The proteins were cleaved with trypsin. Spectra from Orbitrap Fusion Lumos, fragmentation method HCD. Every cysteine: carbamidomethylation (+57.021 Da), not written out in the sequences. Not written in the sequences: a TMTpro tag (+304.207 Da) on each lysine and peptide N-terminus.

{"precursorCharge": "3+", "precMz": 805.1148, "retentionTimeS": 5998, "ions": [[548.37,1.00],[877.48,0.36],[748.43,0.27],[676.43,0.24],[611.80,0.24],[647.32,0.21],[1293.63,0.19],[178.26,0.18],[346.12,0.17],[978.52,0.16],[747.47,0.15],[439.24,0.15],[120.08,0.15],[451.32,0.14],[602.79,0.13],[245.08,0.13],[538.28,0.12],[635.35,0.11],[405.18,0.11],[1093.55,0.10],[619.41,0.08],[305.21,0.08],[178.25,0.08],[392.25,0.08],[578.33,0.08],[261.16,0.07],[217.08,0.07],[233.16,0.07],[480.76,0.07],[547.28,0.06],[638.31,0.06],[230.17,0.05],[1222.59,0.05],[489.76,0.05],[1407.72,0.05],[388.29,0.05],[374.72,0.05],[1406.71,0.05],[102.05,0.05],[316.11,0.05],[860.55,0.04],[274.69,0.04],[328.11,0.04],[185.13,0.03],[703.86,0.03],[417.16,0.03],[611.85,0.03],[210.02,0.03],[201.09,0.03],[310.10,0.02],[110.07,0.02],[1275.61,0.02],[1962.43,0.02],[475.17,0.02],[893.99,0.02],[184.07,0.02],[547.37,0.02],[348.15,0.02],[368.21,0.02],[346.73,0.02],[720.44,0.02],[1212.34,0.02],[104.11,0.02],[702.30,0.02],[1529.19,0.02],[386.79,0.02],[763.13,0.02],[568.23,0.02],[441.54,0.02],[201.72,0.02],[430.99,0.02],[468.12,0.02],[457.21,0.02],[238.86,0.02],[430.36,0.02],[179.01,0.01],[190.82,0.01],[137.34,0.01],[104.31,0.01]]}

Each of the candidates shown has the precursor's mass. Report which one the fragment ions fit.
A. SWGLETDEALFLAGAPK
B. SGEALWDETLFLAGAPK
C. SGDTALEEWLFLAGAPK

SWGLETDEALFLAGAPK, labeled A.

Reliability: confident, 99%
Fragment annotation:
y1: 451.32
y2: 548.37
y2 2+: 274.69
y3: 619.41
y4: 676.43
y5: 747.47
y6: 860.55
b1: 392.25
b2: 578.33
b3: 635.35
b4: 748.43
b5: 877.48
b6: 978.52
b7: 1093.55
b8: 1222.59
b9: 1293.63
b10: 1406.71
b9-H2O: 1275.61
a4: 720.44
internal-AL: 185.13
internal-EA: 201.09
internal-TD: 217.08
internal-LF-CO: 233.16
internal-DE: 245.08
internal-LF: 261.16
internal-DEA: 316.11
internal-ETD-H2O: 328.11
internal-ETD: 346.12
internal-TDEA: 417.16
internal-ETDE: 475.17
imm. E: 102.05
imm. F: 120.08
intact tag: 305.21
b10 iso1: 1407.72